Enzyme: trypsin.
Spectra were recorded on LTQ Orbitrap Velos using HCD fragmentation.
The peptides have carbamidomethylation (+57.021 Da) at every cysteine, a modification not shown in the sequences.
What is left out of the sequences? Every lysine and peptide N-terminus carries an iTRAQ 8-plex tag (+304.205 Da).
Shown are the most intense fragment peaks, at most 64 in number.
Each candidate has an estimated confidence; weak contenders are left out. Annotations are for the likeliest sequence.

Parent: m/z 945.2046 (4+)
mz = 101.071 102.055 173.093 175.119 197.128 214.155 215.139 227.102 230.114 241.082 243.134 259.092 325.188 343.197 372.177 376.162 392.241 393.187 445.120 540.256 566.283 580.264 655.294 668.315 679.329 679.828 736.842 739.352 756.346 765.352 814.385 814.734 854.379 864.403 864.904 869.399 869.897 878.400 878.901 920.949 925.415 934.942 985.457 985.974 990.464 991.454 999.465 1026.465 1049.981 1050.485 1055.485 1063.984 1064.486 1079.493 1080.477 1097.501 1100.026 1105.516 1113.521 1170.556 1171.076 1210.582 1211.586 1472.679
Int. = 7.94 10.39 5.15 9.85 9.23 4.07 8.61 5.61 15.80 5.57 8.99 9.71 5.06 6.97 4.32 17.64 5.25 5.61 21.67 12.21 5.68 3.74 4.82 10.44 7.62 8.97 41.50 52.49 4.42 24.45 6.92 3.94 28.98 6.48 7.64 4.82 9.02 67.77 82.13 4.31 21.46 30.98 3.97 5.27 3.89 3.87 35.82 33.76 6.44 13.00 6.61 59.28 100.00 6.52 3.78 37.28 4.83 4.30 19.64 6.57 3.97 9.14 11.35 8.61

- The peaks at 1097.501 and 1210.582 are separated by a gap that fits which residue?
  For a gap of 113.081, the match is leucine or isoleucine (L/I), with residue mass 113.084.

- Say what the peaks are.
  - y1 +R, 175.119
- y2 +W[Dioxidation], 393.187
- y3 +F, 540.256
- y4 +Q, 668.315
- y5 +A, 739.352
- y6 +D, 854.379
- y7 +A, 925.415
- y8 +T, 1026.465
- y9 +A, 1097.501
- y10 +L, 1210.582
- b1 +S, 392.241
- b6++, 566.283
- b8++ +PE, 679.329
- b9 +D, 1472.679
- b9++, 736.842
- b10++ +G, 765.352
- b12++ +PE, 878.400
- b13++ +L, 934.942
- b14++ +E, 999.465
- b15++ +E, 1063.984
- b16++ +V, 1113.521
- y2-NH3, 376.162
- y9-H2O, 1079.493
- b7-NH3, 1211.586
- b10-H2O++, 756.346
- b12-H2O++, 869.399
- b14-H2O++, 990.464
- internal-AT, 173.093
- internal-LT-H2O, 197.128
- internal-LT, 215.139
- internal-PE, 227.102
- internal-TQ, 230.114
- internal-EE-H2O, 241.082
- internal-EL, 243.134
- internal-EE, 259.092
- internal-LTQ-H2O, 325.188
- internal-LTQ, 343.197
- internal-ELE, 372.177
- Q immonium, 101.071
- E immonium, 102.055
- b8++ isotope, 679.828
- b12-H2O++ isotope, 869.897
- b12++ isotope, 878.901
- b15++ isotope, 1064.486

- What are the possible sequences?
  SFCERFPEDGPELEEVLTQLATADAQFW[Dioxidation]R
Confidence in the match: 90%

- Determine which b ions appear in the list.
  b1, b6, b8, b9, b10, b12, b13, b14, b15 and b16.

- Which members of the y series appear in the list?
  y1, y2, y3, y4, y5, y6, y7, y8, y9 and y10.

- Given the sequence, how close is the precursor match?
  Taking 945.2057 as the calculated m/z, the error equals -1.1 ppm.

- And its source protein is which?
  Dipeptidyl peptidase 3 (Dpp3, O55096, Rattus norvegicus), residues 699 to 727; number of other genes with the same peptide: 1.